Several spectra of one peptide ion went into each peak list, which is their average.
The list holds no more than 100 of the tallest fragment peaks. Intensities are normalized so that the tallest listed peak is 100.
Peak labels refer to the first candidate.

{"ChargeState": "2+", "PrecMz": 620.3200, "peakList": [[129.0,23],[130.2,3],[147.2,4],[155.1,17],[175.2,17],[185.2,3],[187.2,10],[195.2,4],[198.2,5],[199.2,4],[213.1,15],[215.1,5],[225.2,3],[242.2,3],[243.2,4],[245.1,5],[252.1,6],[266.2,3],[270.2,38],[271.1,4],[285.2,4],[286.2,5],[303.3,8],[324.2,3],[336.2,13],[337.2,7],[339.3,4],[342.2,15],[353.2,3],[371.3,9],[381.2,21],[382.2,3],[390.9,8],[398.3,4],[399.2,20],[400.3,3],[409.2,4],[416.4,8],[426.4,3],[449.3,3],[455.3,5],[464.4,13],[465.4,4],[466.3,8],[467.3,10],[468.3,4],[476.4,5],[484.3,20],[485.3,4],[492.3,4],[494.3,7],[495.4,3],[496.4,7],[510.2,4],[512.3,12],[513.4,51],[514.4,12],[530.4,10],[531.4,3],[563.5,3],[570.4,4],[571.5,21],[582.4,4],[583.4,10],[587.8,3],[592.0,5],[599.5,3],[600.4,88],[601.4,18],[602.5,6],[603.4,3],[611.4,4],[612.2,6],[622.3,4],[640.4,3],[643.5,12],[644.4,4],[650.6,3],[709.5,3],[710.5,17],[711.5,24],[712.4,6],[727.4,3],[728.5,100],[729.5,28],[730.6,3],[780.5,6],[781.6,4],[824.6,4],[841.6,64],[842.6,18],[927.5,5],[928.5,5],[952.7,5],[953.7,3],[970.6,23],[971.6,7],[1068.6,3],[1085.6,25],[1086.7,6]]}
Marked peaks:
- 175.2: y1 +R
- 303.3: y2 +Q
- 416.4: y3 +L
- 513.4: y4 +P
- 600.4: y5 +S
- 728.5: y6 +Q
- 841.6: y7 +L
- 970.6: y8 +E
- 1085.6: y9 +D
- 155.1: b2 +GP
- 270.2: b3 +D
- 399.2: b4 +E
- 512.3: b5 +L
- 640.4: b6 +Q
- 727.4: b7 +S
- 286.2: y2-NH3
- 398.3: y3-H2O
- 496.4: y4-NH3
- 582.4: y5-H2O
- 583.4: y5-NH3
- 710.5: y6-H2O
- 711.5: y6-NH3
- 952.7: y8-H2O
- 1068.6: y9-NH3
- 252.1: b3-H2O
- 381.2: b4-H2O
- 494.3: b5-H2O
- 622.3: b6-H2O
- 709.5: b7-H2O
- 242.2: a3
- 371.3: a4
- 484.3: a5
- 382.2: b4-H2O isotope
- 400.3: b4 isotope
- 514.4: y4 isotope
- 601.4: y5 isotope
- 712.4: y6-NH3 isotope
- 729.5: y6 isotope
- 842.6: y7 isotope
- 953.7: y8-H2O isotope
- 971.6: y8 isotope
- 1086.7: y9 isotope
Best match: GPDELQSPLQR
Probability: 0.99
Modifications: none | Elemental formula: C52H86N16O19 | Share of listed intensity explained: 68% | Bond coverage: 9 of 10 | Order not shown by the fragments: G1-P2

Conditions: In terms of species, the sample is from Zea mays. Acquired with HCD fragmentation. Expect fragment mass errors of up to 0.5 m/z.